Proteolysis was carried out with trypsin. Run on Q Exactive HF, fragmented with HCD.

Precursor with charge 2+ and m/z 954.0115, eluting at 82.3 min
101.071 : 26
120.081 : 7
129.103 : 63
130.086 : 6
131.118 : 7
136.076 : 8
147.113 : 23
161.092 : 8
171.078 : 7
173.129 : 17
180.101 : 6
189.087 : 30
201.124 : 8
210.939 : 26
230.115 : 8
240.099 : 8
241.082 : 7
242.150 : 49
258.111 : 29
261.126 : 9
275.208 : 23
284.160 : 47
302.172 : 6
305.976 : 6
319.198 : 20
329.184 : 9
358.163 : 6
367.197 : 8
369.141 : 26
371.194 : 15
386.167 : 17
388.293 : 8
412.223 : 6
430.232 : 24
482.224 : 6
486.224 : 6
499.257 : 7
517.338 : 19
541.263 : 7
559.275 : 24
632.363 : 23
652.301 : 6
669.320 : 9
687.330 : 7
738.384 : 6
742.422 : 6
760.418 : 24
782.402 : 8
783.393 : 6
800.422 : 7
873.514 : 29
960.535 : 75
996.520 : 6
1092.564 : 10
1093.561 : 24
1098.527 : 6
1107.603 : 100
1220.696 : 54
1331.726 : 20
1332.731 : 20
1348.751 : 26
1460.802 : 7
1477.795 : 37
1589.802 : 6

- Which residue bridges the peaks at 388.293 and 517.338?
  Difference 129.045, in line with glutamate (E) (residue mass 129.043).

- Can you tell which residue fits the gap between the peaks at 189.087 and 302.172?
  Observed 113.085, residue mass 113.084, matched to leucine or isoleucine (L/I).

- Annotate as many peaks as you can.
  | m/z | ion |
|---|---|
| 147.113 | y1 |
| 275.208 | y2 |
| 388.293 | y3 |
| 517.338 | y4 |
| 632.363 | y5 |
| 760.418 | y6 |
| 873.514 | y7 |
| 960.535 | y8 |
| 1107.603 | y9 |
| 1220.696 | y10 |
| 1348.751 | y11 |
| 1477.795 | y12 |
| 189.087 | b2 |
| 302.172 | b3 |
| 430.232 | b4 |
| 559.275 | b5 |
| 687.330 | b6 |
| 800.422 | b7 |
| 129.103 | y1-H2O |
| 130.086 | y1-NH3 |
| 742.422 | y6-H2O |
| 1331.726 | y11-NH3 |
| 171.078 | b2-H2O |
| 284.160 | b3-H2O |
| 412.223 | b4-H2O |
| 541.263 | b5-H2O |
| 669.320 | b6-H2O |
| 782.402 | b7-H2O |
| 783.393 | b7-NH3 |
| 161.092 | a2 |
| 173.129 | SL-CO internal |
| 201.124 | SL internal |
| 230.115 | QE-CO internal |
| 240.099 | QE-H2O internal |
| 242.150 | LQ internal |
| 258.111 | QE internal |
| 329.184 | SLQ internal |
| 358.163 | DEL internal |
| 371.194 | LQE internal |
| 386.167 | QEQ internal |
| 486.224 | LQDE internal |
| 101.071 | Q immonium |
| 120.081 | F immonium |
| 1332.731 | y11-NH3 M+1 |

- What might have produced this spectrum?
  TSLQEQLFSLQDELKK (confidence 0.99)

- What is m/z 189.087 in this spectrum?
  m/z 189.087 is labelled b2, which refers to the first 2 residues (TS), charge 1+.